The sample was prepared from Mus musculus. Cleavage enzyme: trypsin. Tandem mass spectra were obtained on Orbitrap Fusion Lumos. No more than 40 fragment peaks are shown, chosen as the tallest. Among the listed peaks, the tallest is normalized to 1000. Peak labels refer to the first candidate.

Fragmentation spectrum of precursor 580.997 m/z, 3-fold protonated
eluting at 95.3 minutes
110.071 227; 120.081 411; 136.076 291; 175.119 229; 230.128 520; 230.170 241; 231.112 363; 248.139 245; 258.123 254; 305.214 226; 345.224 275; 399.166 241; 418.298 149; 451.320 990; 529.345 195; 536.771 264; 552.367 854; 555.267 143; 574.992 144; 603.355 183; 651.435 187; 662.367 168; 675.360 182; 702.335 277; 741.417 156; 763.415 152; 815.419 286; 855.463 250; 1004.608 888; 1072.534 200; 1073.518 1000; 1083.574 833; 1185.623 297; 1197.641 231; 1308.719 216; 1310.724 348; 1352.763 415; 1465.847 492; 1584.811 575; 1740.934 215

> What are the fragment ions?
451.320: y1 | 552.367: y2 | 651.435: y3 | 603.355: y7++ | 1352.763: y8 | 1465.847: y9 | 258.123: b2-H2O | 675.360: b5-NH3 | 1072.534: b8-H2O | 1073.518: b8-NH3 | 536.771: b8-H2O++ | 248.139: a2 | 574.992: prec-H2O+++ | 399.166: int. PWD | 555.267: int. RPWD | 120.081: imm. F | 305.214: whole tag

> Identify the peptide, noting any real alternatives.
QFLFRPWDVTK(+304.21) (prob. 99%)